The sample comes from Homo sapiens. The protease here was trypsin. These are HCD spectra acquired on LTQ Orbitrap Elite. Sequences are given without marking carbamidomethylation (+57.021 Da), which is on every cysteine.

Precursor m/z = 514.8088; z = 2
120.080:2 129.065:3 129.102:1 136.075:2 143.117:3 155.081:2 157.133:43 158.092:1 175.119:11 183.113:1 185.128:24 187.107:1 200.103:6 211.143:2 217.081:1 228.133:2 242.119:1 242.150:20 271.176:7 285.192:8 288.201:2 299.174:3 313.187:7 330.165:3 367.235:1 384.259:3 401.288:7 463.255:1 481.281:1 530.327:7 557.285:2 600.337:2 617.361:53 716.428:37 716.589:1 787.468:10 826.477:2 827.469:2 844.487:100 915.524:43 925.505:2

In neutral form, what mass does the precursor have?
The neutral mass is 1027.603 Da, from (m/z − 1.00728) × 2.

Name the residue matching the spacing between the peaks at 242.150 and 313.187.
It works out to 71.037, which fits alanine (A) (residue mass 71.037).

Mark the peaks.
y1 = 175.119, y2 = 288.201, y3 = 401.288, y4 = 530.327, y5 = 617.361, y6 = 716.428, y7 = 787.468, y8 = 844.487, y9 = 915.524, b2 = 185.128, b3 = 242.150, b4 = 313.187, y1-NH3 = 158.092, y2-NH3 = 271.176, y3-NH3 = 384.259, y5-NH3 = 600.337, y8-H2O = 826.477, y8-NH3 = 827.469, b6-H2O = 481.281, a2 = 157.133, a4 = 285.192, internal AG = 129.065, internal VS = 187.107, internal AGA = 200.103, internal SE = 217.081, internal GAV = 228.133, internal SEL = 330.165

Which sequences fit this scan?
LAGAVSELLR [confident]

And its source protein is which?
Talin-1 (TLN1, Q9Y490), residues 615 to 624.

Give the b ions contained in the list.
b2, b3 and b4.

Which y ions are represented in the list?
y1, y2, y3, y4, y5, y6, y7, y8 and y9.

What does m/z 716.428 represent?
The signal at m/z 716.428 is annotated y6: the last 6 residues (VSELLR), charge 1+.